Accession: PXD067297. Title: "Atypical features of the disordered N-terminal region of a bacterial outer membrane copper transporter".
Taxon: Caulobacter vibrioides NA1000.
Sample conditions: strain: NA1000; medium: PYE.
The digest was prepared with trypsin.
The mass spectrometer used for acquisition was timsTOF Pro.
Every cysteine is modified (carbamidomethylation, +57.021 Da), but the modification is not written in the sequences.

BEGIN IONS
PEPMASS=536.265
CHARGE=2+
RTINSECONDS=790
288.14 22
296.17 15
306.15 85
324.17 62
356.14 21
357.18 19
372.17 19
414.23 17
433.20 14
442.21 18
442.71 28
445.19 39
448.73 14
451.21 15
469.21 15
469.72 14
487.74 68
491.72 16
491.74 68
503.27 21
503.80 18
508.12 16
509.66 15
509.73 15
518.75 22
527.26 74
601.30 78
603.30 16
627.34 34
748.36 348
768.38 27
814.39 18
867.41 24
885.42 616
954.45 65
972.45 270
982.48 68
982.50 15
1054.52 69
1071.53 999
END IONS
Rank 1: VSHFRPEEA
Reliability: 99%
Mods: none
Formula: C47H70N14O15
Monoisotopic mass: 1070.5145 Da
Share of listed intensity explained: 82%
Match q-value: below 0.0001
From protein: CheE protein (cheE, A0A0H3C6W4)
Species: Caulobacter vibrioides
Residues whose order the peaks leave open: P6-E8
Peaks accounted for: 1071.53 parent, 885.42 y7, 748.36 y6, 972.45 y8, 601.30 y5, 527.26 parent-H2O^2, 982.48 b8, 491.74 b8^2, 954.45 y8-H2O, 324.17 b3, 445.19 y4, 627.34 b5, 867.41 y7-H2O, 372.17 internal SHF, 296.17 a3